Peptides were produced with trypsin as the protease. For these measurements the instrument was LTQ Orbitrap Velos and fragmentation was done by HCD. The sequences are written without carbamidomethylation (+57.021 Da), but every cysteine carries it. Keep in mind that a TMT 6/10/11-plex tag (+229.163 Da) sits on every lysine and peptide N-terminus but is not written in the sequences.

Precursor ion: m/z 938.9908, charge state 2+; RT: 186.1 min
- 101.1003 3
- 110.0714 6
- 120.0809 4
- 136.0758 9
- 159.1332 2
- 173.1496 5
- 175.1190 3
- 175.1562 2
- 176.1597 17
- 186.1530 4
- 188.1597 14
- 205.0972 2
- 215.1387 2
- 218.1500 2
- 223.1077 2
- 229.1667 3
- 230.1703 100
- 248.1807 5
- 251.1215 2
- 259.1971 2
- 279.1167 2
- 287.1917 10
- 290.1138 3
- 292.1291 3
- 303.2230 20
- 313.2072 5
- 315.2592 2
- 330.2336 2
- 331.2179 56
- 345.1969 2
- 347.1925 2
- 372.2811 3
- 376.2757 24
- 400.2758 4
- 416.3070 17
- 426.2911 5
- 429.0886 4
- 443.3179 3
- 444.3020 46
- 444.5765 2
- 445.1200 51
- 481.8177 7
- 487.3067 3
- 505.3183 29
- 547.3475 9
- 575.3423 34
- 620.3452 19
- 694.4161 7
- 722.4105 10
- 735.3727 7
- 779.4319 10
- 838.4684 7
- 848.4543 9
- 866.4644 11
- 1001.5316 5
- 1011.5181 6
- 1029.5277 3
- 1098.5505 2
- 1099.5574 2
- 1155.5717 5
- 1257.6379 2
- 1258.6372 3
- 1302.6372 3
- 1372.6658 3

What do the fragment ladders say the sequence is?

A neutral mass of 1875.967 Da follows from the precursor at m/z 938.9908 with charge 2+.

y ladder as read from the C-terminus, with water plus a proton (19.018) as the base:
y1 376.2757: +357.2579 = K(+229.16)
y2 505.3183: +129.0426 = E
y3 620.3452: +115.0269 = D
y4 735.3727: +115.0275 = D
y5 848.4543: +113.0816 = L/I
y6 1011.5181: +163.0638 = Y
y7 1098.5505: +87.0324 = S
y8 1155.5717: +57.0212 = G
y9 1302.6372: +147.0655 = F
Delta (MH+ - last y): 574.34 = a gap, not read here

b ions, from the N-terminus, starting at a proton (1.007):
b1 331.2179: +330.2106 = T with the terminal +229.16
b2 444.3020: +113.0841 = L/I
b3 575.3423: +131.0403 = M
b4 722.4105: +147.0682 = F
b5 779.4319: +57.0214 = G
b6 866.4644: +87.0325 = S
b7 1029.5277: +163.0633 = Y
b9 1257.6379: +228.1102 = possibly D + L/I, or E + V, or M + P (order not shown)
b10 1372.6658: +115.0279 = D
From the final b ion to the full peptide (MH+, water subtracted): 486.30 = possibly E + K(+229.16) (order not shown)

The matched sequence, TLMFGSYLDDEK, has a theoretical mass of 1875.969 Da. The mass differences alone cannot distinguish L from I.

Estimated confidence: 99%
Ions assigned: {"Imm-F": 120.08, "Imm-Y": 136.08, "int(FG)": 205.10, "cleaved tag": 230.17, "int(MF-CO)": 251.12, "int(MF)": 279.12, "int(FGS)": 292.13, "a1": 303.22, "b1": 331.22, "y1": 376.28, "a2": 416.31, "b2-H2O": 426.29, "b2": 444.30, "y2-H2O": 487.31, "y2": 505.32, "a3": 547.35, "b3": 575.34, "y3": 620.35, "a4": 694.42, "b4": 722.41, "y4": 735.37, "b5": 779.43, "a6": 838.47, "y5": 848.45, "b6": 866.46, "a7": 1001.53, "y6": 1011.52, "b7": 1029.53, "y7": 1098.55, "y7 M+1": 1099.56, "y8": 1155.57, "b9": 1257.64, "b9 M+1": 1258.64, "y9": 1302.64, "b10": 1372.67}